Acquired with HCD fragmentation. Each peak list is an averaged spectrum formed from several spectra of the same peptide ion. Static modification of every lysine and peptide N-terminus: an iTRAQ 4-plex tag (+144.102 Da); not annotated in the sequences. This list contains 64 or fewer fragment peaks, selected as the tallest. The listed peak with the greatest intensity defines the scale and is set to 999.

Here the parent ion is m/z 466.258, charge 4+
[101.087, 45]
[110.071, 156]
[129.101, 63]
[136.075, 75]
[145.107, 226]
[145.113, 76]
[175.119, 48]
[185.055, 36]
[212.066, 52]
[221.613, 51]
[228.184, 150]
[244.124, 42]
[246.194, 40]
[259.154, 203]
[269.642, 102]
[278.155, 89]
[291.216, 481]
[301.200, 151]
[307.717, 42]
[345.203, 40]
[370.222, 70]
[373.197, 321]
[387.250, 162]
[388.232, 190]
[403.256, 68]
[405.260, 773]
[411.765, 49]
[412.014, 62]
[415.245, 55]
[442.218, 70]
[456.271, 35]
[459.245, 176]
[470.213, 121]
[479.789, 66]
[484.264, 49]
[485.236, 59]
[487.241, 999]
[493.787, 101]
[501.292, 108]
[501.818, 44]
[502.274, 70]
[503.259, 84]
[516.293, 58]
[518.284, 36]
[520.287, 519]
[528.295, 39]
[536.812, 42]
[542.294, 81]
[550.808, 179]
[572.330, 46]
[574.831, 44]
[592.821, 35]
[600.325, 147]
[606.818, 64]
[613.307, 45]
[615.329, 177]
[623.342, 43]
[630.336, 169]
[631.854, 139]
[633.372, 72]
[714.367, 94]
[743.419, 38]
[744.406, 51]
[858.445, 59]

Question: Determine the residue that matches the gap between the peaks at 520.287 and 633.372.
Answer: A residue mass of 113.084, that of leucine or isoleucine (L/I), matches the observed gap of 113.085.

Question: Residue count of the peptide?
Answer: 12 residues long.

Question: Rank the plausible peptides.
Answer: NNNINKNEIDNK (0.99)

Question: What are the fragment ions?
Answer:
  145.113 intact tag
  259.154 b1
  291.216 y1
  345.203 a2
  373.197 b2
  387.250 y2-H2O
  388.232 y2-NH3
  405.260 y2
  459.245 a3
  470.213 b3-NH3
  487.241 b3
  493.787 b6^2
  501.292 internal NKN
  502.274 y3-H2O
  503.259 y3-NH3
  516.293 internal KNE
  520.287 y3
  542.294 b7-NH3^2
  550.808 b7^2
  572.330 a4
  574.831 y7^2
  600.325 b4
  606.818 b8-NH3^2
  615.329 b8^2
  623.342 y8-NH3^2
  630.336 internal NKNE
  631.854 y8^2
  633.372 y4
  714.367 b5
  744.406 y5-H2O
  858.445 y6-H2O

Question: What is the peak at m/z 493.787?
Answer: The peak at m/z 493.787 is the ion b6^2, which here means the first 6 residues (NNNINK), charge 2+.

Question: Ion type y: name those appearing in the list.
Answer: y1, y2, y3, y4, y7 and y8.